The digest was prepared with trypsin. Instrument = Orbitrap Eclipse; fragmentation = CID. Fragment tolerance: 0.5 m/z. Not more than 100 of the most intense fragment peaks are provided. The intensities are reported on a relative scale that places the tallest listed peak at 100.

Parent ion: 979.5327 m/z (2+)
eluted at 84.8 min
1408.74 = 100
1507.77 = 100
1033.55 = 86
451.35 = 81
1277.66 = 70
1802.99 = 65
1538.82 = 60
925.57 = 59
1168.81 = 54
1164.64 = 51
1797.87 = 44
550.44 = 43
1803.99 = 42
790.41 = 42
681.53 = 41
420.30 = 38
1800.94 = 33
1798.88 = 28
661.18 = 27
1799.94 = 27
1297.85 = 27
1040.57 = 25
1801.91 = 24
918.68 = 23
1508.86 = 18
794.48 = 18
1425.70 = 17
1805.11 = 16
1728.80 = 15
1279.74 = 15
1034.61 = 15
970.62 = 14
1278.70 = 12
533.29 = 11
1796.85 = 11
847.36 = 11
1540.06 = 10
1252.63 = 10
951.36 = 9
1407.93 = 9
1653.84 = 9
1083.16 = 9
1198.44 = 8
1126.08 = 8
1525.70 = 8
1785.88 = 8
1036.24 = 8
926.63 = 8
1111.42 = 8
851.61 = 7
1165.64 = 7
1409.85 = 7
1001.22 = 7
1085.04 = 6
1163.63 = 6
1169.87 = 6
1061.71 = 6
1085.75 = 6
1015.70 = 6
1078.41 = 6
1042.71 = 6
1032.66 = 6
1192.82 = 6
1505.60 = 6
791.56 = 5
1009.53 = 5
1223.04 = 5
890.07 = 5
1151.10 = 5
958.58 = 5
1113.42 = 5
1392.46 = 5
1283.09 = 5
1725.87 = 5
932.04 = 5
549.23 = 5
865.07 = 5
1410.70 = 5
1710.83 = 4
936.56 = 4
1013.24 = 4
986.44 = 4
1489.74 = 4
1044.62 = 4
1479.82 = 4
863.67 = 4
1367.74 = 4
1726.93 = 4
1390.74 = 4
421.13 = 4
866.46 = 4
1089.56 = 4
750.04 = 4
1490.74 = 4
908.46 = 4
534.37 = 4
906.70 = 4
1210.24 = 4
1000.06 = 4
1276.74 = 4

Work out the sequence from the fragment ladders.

Precursor: m/z 979.5327; charge: 2+; neutral mass: 1957.051 Da.

y ions read from the C-terminal end; the starting point is water plus a proton (19.018):
y1 451.35: +432.33 = K(+304.21)
y2 550.44: +99.09 = V
y3 681.53: +131.09 = M
y4 794.48: +112.95 = L/I
y5 925.57: +131.09 = M
y6 1040.57: +115.00 = D
y 1168.81: +128.24 = perhaps Q, or A + G (order unknown)
y 1297.85: +129.04 = E
y 1425.70: +127.85 = Q
y 1538.82: +113.12 = L/I
How far from the last y ion to MH+? 419.24 = D with the terminal +304.21

b fragments, read from the N-terminus, starting with one proton (1.007):
b1 420.30: +419.29 = D with the terminal +304.21
b2 533.29: +112.99 = L/I
b4 790.41: +257.12 = perhaps A + W, or C(+57.02) + P, or E + Q, or R + T (order unknown)
b5 847.36: +56.95 = G
b 1033.55: +186.19 = perhaps W, or A + D, or E + G, or S + V (order unknown)
b 1164.64: +131.09 = M
b 1277.66: +113.02 = L/I
b 1408.74: +131.08 = M
b 1507.77: +99.03 = V
Beyond the last b ion, up to the whole peptide (MH+, less water): 432.28 = K(+304.21)

b 847.36 plus y 1040.57 differs from the neutral mass plus two protons by 71.14 = A

The match is the peptide [TMTpro]-DIQEGADMLMVK[TMTpro]. Its calculated mass is 1957.051 Da. The steps do not tell L from I, so the letters chosen there are not shown by the ladders.

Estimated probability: 99%
Assignments:
mz,ion
420.30,b1
421.13,b1 M+1
451.35,y1
533.29,b2
534.37,b2 M+1
550.44,y2
681.53,y3
790.41,b4
791.56,b4 M+1
794.48,y4
847.36,b5
925.57,y5
926.63,y5 M+1
970.62,prec-H2O++
1033.55,b7
1034.61,b7 M+1
1040.57,y6
1164.64,b8
1165.64,b8 M+1
1168.81,y8
1169.87,y8 M+1
1277.66,b9
1278.70,b9 M+1
1279.74,y9-H2O
1297.85,y9
1390.74,b10-H2O
1408.74,b10
1409.85,b10 M+1
1425.70,y10
1479.82,a11
1489.74,b11-H2O
1507.77,b11
1508.86,b11 M+1
1538.82,y11